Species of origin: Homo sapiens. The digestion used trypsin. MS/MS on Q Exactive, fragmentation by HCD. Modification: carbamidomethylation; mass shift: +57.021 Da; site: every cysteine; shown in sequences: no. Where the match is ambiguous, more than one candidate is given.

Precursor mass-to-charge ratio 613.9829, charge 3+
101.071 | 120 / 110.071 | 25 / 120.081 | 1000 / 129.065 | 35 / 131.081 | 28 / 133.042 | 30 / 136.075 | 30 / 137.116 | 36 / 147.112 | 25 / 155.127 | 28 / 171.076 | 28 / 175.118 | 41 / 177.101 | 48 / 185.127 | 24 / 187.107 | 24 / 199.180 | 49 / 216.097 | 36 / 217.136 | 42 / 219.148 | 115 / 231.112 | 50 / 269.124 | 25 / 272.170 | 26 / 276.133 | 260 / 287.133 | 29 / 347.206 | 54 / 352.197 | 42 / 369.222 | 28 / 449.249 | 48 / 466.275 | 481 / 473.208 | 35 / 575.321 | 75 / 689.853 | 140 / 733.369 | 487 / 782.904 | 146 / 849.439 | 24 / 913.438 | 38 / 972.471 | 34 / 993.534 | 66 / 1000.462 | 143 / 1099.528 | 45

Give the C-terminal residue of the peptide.
Arginine, i.e. R.

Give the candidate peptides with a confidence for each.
{"AGFVSGGDRPLTSEPPPR": "99%"}

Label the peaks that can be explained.
101.071: a(2); 120.081: imm. F; 129.065: b(2); 175.118: y(1); 187.107: internal VS; 272.170: y(2); 276.133: b(3); 352.197: y(3)-NH3; 369.222: y(3); 449.249: y(4)-NH3; 466.275: y(4); 575.321: y(10)++; 689.853: y(13)++; 733.369: y(14)++; 782.904: y(15)++; 993.534: y(9)

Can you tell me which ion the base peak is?
You are looking at imm. F at m/z 120.081, which corresponds to the immonium ion of phenylalanine.

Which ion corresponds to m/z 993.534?
Ion y(9) is the peak at m/z 993.534: the last 9 residues (PLTSEPPPR), charge 1+.

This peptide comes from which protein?
Myb/SANT-like DNA-binding domain-containing protein 7 (MSANTD7, A0A1W2PQ72), residues 250 to 267.